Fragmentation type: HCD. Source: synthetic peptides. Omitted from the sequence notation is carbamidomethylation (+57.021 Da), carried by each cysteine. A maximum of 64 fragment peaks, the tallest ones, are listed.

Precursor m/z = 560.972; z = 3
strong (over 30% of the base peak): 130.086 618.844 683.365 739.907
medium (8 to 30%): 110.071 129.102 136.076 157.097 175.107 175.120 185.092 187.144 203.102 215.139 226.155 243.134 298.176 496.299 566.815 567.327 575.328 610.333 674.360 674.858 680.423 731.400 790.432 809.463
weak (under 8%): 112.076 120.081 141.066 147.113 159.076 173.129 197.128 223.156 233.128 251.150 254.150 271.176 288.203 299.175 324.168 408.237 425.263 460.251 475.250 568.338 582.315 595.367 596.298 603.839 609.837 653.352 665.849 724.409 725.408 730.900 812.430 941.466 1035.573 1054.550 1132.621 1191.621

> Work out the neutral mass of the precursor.
1679.894 Da. Working: subtract the proton mass 1.00728 from the m/z, then multiply by 3.

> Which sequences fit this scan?
1. TTIESPSRELAAHLR, 99%

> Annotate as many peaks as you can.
{"110.07": "imm. H", "175.11": "a2", "175.12": "y1", "185.09": "b2-H2O", "187.14": "internal-TI-CO", "197.13": "internal-TI-H2O", "203.10": "b2", "215.14": "internal-TI", "223.16": "internal-HL-CO", "243.13": "internal-IE", "251.15": "internal-HL", "271.18": "y2-NH3", "288.20": "y2", "298.18": "b3-H2O", "408.24": "y3-NH3", "425.26": "y3", "496.30": "y4", "566.82": "y10-NH3^2", "575.33": "y10^2", "609.84": "y11-H2O^2", "610.33": "y11-NH3^2", "618.84": "y11^2", "674.36": "y12-H2O^2", "674.86": "y12-NH3^2", "680.42": "y6", "683.37": "y12^2", "730.90": "y13-H2O^2", "731.40": "y13-NH3^2", "739.91": "y13^2", "790.43": "y14^2", "809.46": "y7", "1035.57": "y9-NH3", "1132.62": "y10-NH3"}

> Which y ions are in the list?
y1, y2, y3, y4, y6, y7, y10, y11, y12, y13 and y14.

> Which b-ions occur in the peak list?
b2.

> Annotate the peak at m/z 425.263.
The m/z 425.263 peak is y3, meaning the last 3 residues (HLR), charge 1+.